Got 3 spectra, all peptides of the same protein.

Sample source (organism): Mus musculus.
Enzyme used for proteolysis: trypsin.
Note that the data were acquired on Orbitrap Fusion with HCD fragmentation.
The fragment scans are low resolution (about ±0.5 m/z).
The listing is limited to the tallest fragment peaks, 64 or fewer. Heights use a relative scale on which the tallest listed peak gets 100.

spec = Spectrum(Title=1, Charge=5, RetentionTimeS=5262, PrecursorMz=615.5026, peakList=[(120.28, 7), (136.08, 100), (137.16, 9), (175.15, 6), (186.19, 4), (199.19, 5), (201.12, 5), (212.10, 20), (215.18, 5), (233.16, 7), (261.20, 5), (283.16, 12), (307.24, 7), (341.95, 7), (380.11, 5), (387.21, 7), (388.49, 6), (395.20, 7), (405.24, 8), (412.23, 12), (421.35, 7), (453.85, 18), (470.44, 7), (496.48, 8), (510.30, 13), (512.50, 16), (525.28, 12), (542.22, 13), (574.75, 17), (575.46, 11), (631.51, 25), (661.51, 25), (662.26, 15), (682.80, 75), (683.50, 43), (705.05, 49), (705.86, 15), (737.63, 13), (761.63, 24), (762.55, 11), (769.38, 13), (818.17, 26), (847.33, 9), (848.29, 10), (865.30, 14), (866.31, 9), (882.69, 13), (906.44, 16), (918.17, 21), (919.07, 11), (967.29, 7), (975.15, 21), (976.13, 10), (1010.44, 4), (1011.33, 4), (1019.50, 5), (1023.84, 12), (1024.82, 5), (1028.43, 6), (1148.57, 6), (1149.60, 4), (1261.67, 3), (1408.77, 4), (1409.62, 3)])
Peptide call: GGGYENESAYPNAELIFLEIHNIHVMR
Est. probability: 0.99
Fragment ions:
  136.08 Y immonium
  175.15 y1
  387.21 y3-18
  405.24 y3
  453.85 y7^2+
  510.30 y8^2+
  525.28 y4-17
  542.22 y4
  574.75 y9^2+
  631.51 y10^2+
  682.80 y17^3+
  705.05 y11^2+
  761.63 y12^2+
  769.38 y6
  818.17 y13^2+
  847.33 b9-18
  848.29 b9-17
  865.30 b9
  866.31 b9 13C
  882.69 y14^2+
  906.44 y7
  918.17 y15^2+
  967.29 b26^3+
  975.15 y16^2+
  1010.44 b10-18
  1011.33 b10-17
  1019.50 y8
  1023.84 y17^2+
  1028.43 b10
  1148.57 y9
  1149.60 y9 13C
  1261.67 y10
  1408.77 y11
  1409.62 y11 13C

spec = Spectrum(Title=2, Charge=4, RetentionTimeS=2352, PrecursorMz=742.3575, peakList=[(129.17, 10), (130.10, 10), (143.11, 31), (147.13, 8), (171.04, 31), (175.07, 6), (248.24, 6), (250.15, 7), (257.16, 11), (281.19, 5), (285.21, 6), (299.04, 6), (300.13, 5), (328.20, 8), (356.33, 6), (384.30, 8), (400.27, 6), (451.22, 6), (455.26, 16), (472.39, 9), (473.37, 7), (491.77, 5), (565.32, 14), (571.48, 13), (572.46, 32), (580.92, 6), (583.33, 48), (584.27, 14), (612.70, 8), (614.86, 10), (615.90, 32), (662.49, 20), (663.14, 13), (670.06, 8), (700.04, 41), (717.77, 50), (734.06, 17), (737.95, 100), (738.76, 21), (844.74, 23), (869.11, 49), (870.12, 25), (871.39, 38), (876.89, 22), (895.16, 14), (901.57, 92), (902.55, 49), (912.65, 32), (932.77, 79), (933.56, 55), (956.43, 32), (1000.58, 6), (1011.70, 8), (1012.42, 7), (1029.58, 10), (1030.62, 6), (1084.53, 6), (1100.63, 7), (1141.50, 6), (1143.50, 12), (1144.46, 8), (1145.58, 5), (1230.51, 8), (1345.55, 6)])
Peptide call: VAGGASASSRHPSIETLDSPTGSHVEWCK
Est. probability: 0.99
Fragment ions:
  129.17 y1-18
  130.10 y1-17
  143.11 a2
  147.13 y1
  171.04 b2
  250.15 y2
  257.16 a4
  285.21 b4
  328.20 a5
  356.33 b5
  565.32 y4
  572.46 y10^2+
  583.33 b13^2+ or b8-18
  615.90 y11^2+
  737.95 precursor-18^4+
  844.74 y15^2+ or b26^3+
  869.11 b18^2+
  871.39 y24^3+ or y7-17
  895.16 y25^3+
  901.57 y16^2+
  912.65 b19^2+
  932.77 y27^3+
  956.43 y28^3+
  1011.70 b21^2+
  1029.58 y9-17
  1030.62 y9-17 13C
  1143.50 y10
  1144.46 y10 13C
  1230.51 y11
  1345.55 y12

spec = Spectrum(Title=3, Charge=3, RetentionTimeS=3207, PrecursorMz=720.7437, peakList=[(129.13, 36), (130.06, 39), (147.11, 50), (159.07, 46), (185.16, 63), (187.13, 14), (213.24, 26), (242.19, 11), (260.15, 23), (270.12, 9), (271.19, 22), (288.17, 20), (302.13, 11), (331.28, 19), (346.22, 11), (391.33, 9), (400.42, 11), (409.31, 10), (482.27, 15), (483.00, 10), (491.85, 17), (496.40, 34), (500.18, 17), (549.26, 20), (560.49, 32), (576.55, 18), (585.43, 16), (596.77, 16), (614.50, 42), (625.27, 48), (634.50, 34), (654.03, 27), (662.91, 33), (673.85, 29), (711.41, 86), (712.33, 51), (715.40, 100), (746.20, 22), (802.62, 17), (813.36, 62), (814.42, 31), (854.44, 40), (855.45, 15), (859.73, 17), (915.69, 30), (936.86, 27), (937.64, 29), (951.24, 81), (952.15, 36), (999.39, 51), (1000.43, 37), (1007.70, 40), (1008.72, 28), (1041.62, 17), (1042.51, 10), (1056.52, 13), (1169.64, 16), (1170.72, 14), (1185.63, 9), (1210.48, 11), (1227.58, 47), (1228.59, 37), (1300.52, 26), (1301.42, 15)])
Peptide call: MRPQMPIHQNLKELLAIK
Est. probability: 0.99
Fragment ions:
  129.13 y1-18
  147.11 y1
  242.19 y2-18
  260.15 y2
  270.12 b2-18
  271.19 b2-17
  288.17 b2
  331.28 y3
  496.40 b8^2+
  560.49 b9^2+
  576.55 y10-18^2+
  585.43 y10^2+
  625.27 y16^3+
  634.50 b16^3+
  654.03 y11^2+
  673.85 b11^2+
  802.62 b13^2+
  854.44 b7
  855.45 b7 13C
  915.69 b15^2+
  936.86 y16^2+
  951.24 b16^2+
  1007.70 b17^2+
  1041.62 y9
  1042.51 y9 13C
  1169.64 y10
  1170.72 y10 13C

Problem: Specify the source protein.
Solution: Phosphatidylinositol-3-phosphate phosphatase MTMR1 (Mtmr1, Q9Z2C4).

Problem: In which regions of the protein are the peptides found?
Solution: VAGGASASSRHPSIETLDSPTGSHVEWCK (35-63), GGGYENESAYPNAELIFLEIHNIHVMR (359-385), MRPQMPIHQNLKELLAIK (612-629).

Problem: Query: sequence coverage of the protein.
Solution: covered=74; length=669 residues; coverage=11%